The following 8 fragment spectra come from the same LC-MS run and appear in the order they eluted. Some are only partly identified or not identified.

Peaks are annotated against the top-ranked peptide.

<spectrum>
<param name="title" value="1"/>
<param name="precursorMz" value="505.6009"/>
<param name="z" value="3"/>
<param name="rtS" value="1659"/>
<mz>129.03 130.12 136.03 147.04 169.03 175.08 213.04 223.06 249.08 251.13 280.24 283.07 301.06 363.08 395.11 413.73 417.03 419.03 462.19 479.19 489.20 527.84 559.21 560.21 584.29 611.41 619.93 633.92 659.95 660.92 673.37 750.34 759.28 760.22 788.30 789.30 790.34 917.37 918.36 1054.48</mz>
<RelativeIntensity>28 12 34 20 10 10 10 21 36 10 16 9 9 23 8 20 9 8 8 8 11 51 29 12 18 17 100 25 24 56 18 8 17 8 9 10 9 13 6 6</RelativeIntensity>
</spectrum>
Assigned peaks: y1 147.04; y3 363.08; y4 462.19; y5 559.21; y5(2+) 280.24; y7 788.30; y7(2+) 395.11; y8 917.37; y9 1054.48; y9(2+) 527.84; y10(2+) 584.29; y11(2+) 633.92; b2 249.08; b8(2+) 479.19; b11(2+) 619.93; y1-H2O 129.03; b11-H2O(2+) 611.41; y5+i 560.21; y8+i 918.36
Possible sequences:
1) LC(+31.99)VLHEKTPVSEK [90%]

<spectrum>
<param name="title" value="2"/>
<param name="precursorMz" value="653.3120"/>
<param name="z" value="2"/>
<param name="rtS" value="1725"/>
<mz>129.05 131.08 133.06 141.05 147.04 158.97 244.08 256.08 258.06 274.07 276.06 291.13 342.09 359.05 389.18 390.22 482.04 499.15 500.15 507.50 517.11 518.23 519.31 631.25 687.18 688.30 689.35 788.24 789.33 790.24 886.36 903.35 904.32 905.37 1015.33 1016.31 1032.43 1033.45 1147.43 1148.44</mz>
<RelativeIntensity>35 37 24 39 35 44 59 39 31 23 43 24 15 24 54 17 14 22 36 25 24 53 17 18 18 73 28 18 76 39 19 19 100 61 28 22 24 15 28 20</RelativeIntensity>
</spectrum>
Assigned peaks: y1 147.04; y2 276.06; y3 389.18; y4 518.23; y5 631.25; y6 688.30; y7 789.33; y8 904.32; y9 1032.43; y10 1147.43; b2 158.97; b3 274.07; b5 517.11; b8 788.24; y1-H2O 129.05; y2-H2O 258.06; y8-H2O 886.36; y9-NH3 1015.33; b2-H2O 141.05; b3-H2O 256.08; b5-H2O 499.15; a2 131.08; b5-NH3 or y4-H2O 500.15; y3+i 390.22; y4+i 519.31; y6+i 689.35; y7+i 790.24; y8+i 905.37; y9-NH3+i 1016.31; y9+i 1033.45; y10+i 1148.44
Possible sequences:
1) GTDQDTGIQ(+0.98)LEK [98%]

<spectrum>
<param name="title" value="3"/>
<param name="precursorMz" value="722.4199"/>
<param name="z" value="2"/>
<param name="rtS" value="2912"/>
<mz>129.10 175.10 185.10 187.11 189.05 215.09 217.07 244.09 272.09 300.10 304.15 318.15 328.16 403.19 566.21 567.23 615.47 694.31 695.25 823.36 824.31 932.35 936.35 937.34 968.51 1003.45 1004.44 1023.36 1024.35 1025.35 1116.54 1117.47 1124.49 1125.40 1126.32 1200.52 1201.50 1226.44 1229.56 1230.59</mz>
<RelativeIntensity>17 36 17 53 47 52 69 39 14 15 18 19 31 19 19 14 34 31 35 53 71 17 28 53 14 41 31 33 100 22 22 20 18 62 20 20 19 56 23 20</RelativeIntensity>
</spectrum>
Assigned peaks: y2 244.09; y6(2+) 403.19; y7 932.35; y8 1003.45; y9 1116.54; y10 1229.56; y10(2+) 615.47; b2 215.09; b3 328.16; b10 1200.52; y1-H2O 129.10; a2 187.11; a3 300.10; y8+i 1004.44; y9+i 1117.47; b10+i 1201.50; y10+i 1230.59
Possible sequences:
1) TILIAQQREFPK [99%]

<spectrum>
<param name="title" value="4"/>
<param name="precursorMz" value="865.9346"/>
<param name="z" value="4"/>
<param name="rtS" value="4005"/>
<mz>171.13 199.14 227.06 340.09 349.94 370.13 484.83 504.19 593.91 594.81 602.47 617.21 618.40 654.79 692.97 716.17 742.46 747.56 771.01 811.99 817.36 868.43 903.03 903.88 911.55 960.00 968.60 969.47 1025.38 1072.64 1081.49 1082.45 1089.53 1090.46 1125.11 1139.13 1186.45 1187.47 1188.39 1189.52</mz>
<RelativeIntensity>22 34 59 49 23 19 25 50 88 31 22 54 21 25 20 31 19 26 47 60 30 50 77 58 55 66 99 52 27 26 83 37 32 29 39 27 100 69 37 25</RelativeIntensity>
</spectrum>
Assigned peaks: y5 504.19; y6 617.21; y7 716.17; y8 817.36; y11 1089.53; y12(2+) 593.91; b2 171.13; b12(2+) 654.79; b14(2+) 747.56; b15(2+) 811.99; b16(2+) 868.43; b18(2+) 968.60; b20(2+) 1081.49; b17-H2O(2+) 903.03; b20-H2O(2+) 1072.64; y12 or b22(2+) 1186.45; y6+i 618.40
Possible sequences:
1) AVLGNKEHQSEN(+0.98)GQEISLPELPSGQTVIGQDGK [60%]
2) AVLGN(+0.98)KEHQSENGQEISLPELPSGQTVIGQDGK [10%]
3) AVLGNKEHQ(+0.98)SENGQEISLPELPSGQTVIGQDGK [10%]
Positional isomers that this scan does not fully resolve.

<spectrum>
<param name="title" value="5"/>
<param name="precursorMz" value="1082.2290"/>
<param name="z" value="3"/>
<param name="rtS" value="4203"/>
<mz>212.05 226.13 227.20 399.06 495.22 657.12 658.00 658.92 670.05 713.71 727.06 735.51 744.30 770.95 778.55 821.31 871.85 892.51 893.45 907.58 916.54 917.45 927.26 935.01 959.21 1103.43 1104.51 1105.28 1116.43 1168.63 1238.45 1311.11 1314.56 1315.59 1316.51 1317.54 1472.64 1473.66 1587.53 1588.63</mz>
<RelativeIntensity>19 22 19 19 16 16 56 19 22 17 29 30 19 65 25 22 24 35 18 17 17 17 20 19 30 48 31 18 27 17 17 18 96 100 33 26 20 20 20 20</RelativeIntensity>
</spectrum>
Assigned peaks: y8 916.54; y10 1116.43; y12 1314.56; y12(2+) 658.00; y14 1472.64; y15 1587.53; b2 226.13; b7 778.55; b8 892.51; b9(2+) 495.22; b10 1103.43; b14(2+) 744.30; b15-H2O(2+) 770.95; b8+i 893.45; b10+i 1104.51; y12+i 1315.59; y14+i 1473.66; y15+i 1588.63
Possible sequences:
1) KPTPIQLNPNPEGTAVN(+0.98)GTPTAETNLEALQK [70%]

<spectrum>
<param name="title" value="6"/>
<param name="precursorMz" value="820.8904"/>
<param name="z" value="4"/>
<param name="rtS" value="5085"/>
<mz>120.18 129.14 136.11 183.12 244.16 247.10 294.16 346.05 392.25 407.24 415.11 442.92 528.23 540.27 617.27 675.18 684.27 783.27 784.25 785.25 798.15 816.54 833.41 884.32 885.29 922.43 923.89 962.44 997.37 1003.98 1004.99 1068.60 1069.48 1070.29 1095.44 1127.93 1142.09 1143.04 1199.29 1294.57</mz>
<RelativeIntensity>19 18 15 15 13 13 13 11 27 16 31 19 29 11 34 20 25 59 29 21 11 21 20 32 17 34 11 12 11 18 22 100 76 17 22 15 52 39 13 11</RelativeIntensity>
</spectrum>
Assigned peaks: y2 244.16; y7 783.27; y7(2+) 392.25; y8 884.32; y8(2+) 442.92; y9 997.37; b4 415.11; b12(2+) 617.27; b17(2+) 922.43; b18(2+) 1003.98; b19(2+) 1068.60; b20(2+) 1142.09; immonium F 120.18; immonium Y 136.11; y7+i 784.25; y8+i 885.29
Possible sequences:
1) VDAESHMVGSYGPRVEEYEFLTPLEEAPK as its M+1 isotope [35%]

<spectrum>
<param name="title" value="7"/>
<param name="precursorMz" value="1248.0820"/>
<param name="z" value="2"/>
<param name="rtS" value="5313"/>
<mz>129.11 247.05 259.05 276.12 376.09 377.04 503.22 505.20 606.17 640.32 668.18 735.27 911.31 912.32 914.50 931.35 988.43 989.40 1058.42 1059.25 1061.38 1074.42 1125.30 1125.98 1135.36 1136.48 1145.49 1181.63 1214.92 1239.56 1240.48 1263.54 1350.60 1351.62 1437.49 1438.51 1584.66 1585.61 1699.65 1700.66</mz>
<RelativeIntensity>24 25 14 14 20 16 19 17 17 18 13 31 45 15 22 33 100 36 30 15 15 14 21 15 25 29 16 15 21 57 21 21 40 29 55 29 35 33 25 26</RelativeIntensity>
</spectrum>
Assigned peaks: no assignments
Possible sequences: no reliable match

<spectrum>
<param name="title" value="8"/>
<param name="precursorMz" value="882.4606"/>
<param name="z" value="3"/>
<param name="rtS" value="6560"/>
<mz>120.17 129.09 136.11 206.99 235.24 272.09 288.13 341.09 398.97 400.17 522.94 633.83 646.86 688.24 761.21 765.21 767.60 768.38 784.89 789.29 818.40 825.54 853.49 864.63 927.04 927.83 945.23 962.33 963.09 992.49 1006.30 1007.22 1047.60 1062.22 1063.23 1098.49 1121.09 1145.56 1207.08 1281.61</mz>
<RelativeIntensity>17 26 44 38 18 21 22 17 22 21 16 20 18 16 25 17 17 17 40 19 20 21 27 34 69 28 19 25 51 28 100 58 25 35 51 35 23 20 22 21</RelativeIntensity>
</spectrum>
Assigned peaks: y2 272.09; y6 789.29; y9 1145.56; y10(2+) 646.86; y13(2+) 767.60; y15(2+) 853.49; y16(2+) 927.04; y17(2+) 962.33; y18(2+) 1006.30; y20(2+) 1098.49; b2 235.24; b17(2+) 864.63; a2 206.99; immonium F 120.17; immonium Y 136.11
Possible sequences:
1) AYSEALSAFGN(+0.98)GALFVEKFIEKPR [90%]

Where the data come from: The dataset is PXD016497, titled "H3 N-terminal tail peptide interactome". Taxonomy: Xenopus laevis. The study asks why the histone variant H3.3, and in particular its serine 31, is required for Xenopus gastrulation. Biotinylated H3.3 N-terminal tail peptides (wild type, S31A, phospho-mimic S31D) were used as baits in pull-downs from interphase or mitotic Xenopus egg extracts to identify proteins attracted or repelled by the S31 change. Streptavidin beads carrying biotinylated H3.3 tail peptides incubated with interphase or mitotic egg extracts, washed, on-bead trypsin/LysC digestion, C18 StageTip desalting; RSLCnano nanoLC coupled to an Orbitrap Fusion Tribrid; Sequest HF search (Proteome Discoverer). Sample details: material: egg extract; extract: biotinylated H3.3 N-terminal tail peptide pull-down, streptavidin beads. For digestion, trypsin was used. The data were collected using HCD fragmentation. The fragment scans are low resolution (about ±0.5 m/z).